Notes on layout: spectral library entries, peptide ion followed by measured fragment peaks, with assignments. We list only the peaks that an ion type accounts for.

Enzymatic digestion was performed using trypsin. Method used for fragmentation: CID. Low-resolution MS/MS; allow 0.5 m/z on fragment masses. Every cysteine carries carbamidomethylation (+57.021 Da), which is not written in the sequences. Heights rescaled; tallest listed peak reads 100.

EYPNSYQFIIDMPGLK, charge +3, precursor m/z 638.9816
387.21   32 [y7^2]; 414.11   27 [y4]; 415.09   8 [y4 M+1]; 443.43   13 [y8^2]; 514.92   10 [b8^2]
517.27   17 [y9^2]; 545.14   24 [y5]; 546.13   8 [y5 M+1]; 562.77   87 [b9-18^2]; 571.50   47 [b9^2]
581.22   11 [y10^2]; 619.20   57 [b10-18^2]; 628.09   54 [b10^2]; 660.06   85 [y6]; 661.06   44 [y6 M+1]
676.71   11 [b11-18^2]; 685.77   14 [b11^2]; 737.10   8 [b6-17]; 742.30   8 [b12-18^2]; 751.40   15 [b12^2]
754.05   8 [b6]; 773.10   100 [y7]; 811.95   38 [y14^2]; 882.08   11 [b7]; 886.23   18 [y8]
887.22   8 [y8 M+1]; 1029.06   20 [b8]; 1030.11   14 [b8 M+1]; 1033.21   7 [y9]; 1142.16   9 [b9]
Confidence in the match: confident

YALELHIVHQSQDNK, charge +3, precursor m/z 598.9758
207.03   15 [a2]; 234.97   15 [b2]; 261.07   17 [y2]; 428.77   6 [y7^2]; 477.08   9 [b4]
520.93   50 [y13^3]; 534.78   10 [y9^2]; 538.72   8 [b9^2]; 592.93   57 [precursor-18^3]; 660.19   21 [y11^2]
710.42   6 [b12^2]; 724.45   39 [y12^2]; 768.23   46 [b13^2]; 780.85   100 [y13^2]; 824.78   30 [b14^2]
Confidence in the match: confident

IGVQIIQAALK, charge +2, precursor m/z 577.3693
260.08   8 [y2]; 270.05   13 [b3]; 331.09   10 [y3]; 398.15   38 [b4]; 399.11   8 [b4 M+1]
402.10   18 [y4]; 442.74   15 [y8^2]; 492.35   51 [y9^2]; 511.09   47 [b5]; 530.18   33 [y5]
568.40   67 [precursor-18^2]; 624.11   14 [b6]; 643.17   100 [y6]; 644.14   40 [y6 M+1]; 752.13   9 [b7]
756.28   63 [y7]; 757.33   32 [y7 M+1]; 884.35   60 [y8]; 885.26   35 [y8 M+1]; 894.22   15 [b9]
983.33   8 [y9]; 1040.31   12 [y10]
Confidence in the match: confident